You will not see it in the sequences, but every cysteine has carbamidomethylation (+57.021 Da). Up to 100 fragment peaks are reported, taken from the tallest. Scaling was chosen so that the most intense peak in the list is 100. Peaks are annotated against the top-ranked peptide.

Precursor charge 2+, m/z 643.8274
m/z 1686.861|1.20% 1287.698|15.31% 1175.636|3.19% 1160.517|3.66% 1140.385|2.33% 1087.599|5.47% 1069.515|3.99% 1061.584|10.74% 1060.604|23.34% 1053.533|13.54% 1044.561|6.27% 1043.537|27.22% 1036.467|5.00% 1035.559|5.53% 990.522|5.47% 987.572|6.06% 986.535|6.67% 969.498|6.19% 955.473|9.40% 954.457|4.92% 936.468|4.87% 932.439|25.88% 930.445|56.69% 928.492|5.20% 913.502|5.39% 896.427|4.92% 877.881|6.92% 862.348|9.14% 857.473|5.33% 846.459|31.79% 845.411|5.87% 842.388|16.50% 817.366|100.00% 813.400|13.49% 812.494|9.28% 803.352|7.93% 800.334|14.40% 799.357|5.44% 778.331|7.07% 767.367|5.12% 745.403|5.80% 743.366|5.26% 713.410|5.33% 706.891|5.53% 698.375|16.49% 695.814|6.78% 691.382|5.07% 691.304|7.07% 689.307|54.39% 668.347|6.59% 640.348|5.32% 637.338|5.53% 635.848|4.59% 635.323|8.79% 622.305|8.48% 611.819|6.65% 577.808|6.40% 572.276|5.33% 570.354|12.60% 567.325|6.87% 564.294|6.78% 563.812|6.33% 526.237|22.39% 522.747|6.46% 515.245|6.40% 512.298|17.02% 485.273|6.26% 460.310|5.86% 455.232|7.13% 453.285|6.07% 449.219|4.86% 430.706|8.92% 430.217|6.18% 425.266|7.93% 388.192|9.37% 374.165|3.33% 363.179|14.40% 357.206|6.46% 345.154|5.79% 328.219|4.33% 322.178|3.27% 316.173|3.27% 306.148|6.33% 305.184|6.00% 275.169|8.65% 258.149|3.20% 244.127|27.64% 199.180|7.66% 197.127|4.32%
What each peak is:
* 244.127 = b(3)
* 345.154 = y(5) 2+
* 357.206 = b(4)
* 363.179 = y(3)
* 526.237 = y(4)
* 635.323 = parent-NH3 2+
* 689.307 = y(5)
* 800.334 = y(6)-NH3
* 817.366 = y(6)
* 930.445 = y(7)
* 1043.537 = y(8)
Peptide call: SGVLLQYYGMR - 0.99
Mods: none | Calculated monoisotopic mass: 1285.6489 Da | Protein: Citrate synthase (Csl, Q80X68) | Position in protein: 405-415 | Precursor neutral mass: 1285.640 Da | Cleavage: one end was not made by the enzyme

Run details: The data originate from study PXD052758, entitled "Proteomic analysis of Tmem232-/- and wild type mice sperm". This one is from Mus musculus. Experimental condition: material: sperm from caudal epididymis; time: 8 weeks old; multiplexed genotypes: Tmem232 knockout and wild type. For digestion, trypsin was used. Recorded on timsTOF Pro. Charge deconvolution was applied to those fragments whose charge was readable.